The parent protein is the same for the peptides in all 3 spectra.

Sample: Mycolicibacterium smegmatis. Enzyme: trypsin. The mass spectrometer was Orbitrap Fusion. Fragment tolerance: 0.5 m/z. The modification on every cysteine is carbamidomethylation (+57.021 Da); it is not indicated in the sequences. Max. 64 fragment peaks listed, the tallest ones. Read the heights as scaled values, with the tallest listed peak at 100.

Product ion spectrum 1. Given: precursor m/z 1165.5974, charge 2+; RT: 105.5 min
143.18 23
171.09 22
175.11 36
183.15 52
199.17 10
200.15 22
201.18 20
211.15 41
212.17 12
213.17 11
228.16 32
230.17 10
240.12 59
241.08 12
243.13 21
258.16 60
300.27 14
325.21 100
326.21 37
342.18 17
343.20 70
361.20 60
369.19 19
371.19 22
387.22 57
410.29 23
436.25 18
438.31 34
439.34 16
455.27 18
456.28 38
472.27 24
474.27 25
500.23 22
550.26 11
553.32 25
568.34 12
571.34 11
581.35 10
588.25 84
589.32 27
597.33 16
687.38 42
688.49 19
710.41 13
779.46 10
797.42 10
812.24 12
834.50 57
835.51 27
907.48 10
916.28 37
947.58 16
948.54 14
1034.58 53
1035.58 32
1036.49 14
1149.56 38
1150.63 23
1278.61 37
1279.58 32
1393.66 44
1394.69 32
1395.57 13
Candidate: LSGLEPLNIDEDSLFVNIGER (near certain, 99%)
Identified fragments:
175.11 y1
183.15 b2-H2O
230.17 a3
240.12 b3-H2O
258.16 b3
343.20 a4 or y3-H2O
361.20 y3
371.19 b4
456.28 y4-H2O
472.27 a5
474.27 y4
500.23 b5
571.34 y5-NH3
588.25 y5
589.32 y5 13C
597.33 b6
687.38 y6
688.49 y6 13C
710.41 b7
834.50 y7
835.51 y7 13C
916.28 y16^2
947.58 y8
1034.58 y9
1035.58 y9 13C
1149.56 y10
1150.63 y10 13C
1278.61 y11
1279.58 y11 13C
1393.66 y12
1394.69 y12 13C

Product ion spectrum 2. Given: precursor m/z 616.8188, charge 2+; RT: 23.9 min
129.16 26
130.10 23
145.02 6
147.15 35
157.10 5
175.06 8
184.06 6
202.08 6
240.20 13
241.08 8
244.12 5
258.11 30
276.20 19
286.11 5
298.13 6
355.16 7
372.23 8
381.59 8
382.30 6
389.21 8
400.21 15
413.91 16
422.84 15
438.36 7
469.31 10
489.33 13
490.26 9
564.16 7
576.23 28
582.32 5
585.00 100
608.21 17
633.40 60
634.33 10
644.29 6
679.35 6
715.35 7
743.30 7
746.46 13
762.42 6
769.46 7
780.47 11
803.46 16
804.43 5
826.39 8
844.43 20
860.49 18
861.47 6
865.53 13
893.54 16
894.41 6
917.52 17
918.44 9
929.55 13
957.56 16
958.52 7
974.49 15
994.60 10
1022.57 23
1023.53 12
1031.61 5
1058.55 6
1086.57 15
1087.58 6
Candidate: NERPM(+15.99)VTLEK (near certain, 99%)
Identified fragments:
129.16 y1-H2O
147.15 y1
244.12 b2
258.11 y2-H2O
276.20 y2
372.23 a3 or y3-NH3
382.30 b3-H2O
389.21 y3
400.21 b3
422.84 b7^2
469.31 a4
644.29 b5
715.35 a6
743.30 b6
826.39 b7-H2O
844.43 b7
929.55 a8
957.56 b8
958.52 b8 13C
1058.55 a9
1086.57 b9
1087.58 b9 13C

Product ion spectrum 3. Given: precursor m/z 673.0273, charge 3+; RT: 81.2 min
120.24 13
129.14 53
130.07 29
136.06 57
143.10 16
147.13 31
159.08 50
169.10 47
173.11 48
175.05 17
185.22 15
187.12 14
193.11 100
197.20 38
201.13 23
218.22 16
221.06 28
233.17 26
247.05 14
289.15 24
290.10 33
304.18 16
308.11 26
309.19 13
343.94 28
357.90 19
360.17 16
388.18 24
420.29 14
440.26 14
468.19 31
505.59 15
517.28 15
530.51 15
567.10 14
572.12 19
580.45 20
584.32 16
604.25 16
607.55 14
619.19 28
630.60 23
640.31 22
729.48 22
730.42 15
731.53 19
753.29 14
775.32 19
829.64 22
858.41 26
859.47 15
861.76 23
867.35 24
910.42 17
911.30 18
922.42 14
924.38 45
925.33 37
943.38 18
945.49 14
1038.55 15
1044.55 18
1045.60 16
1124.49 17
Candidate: VPVM(+15.99)IDSSKWEVIEAGLK (near certain, 99%)
Identified fragments:
129.14 y1-H2O
147.13 y1
159.08 Imm-W
169.10 a2
197.20 b2
388.18 y4
517.28 y5
580.45 b10^2
630.60 y11^2 or y6
640.31 y17^3
729.48 y7
731.53 y13^2
858.41 y8
859.47 y8 13C
861.76 y15^2
911.30 y16^2
1044.55 y9

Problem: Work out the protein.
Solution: Methionine synthase (metH, A0QZX6).

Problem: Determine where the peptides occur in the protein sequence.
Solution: LSGLEPLNIDEDSLFVNIGER (353-373), VPVMIDSSKWEVIEAGLK (440-457), NERPMVTLEK (914-923).

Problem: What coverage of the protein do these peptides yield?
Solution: Together they cover 49 out of 1246 residues (4%).